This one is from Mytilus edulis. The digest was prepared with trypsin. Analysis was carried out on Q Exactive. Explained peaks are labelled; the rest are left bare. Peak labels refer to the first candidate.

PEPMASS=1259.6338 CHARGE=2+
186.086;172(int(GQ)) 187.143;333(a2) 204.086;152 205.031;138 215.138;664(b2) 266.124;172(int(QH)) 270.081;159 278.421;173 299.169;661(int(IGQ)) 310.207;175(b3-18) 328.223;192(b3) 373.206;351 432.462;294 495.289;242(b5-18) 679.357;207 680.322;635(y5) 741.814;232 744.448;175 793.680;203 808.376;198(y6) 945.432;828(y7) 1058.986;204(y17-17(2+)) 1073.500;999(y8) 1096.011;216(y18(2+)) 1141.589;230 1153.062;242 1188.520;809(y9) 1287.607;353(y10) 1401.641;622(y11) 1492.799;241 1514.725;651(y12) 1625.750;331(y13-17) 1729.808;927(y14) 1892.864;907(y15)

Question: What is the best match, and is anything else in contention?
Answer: TLIGQLYSQLNVDQHQFEQEK [99%]

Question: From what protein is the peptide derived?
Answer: Calcium uniporter protein (MEDL_48764, A0A8S3TRA9), residues 55 to 75.

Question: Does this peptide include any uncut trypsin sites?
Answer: No site was missed.

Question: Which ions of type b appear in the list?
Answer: b2 and b3.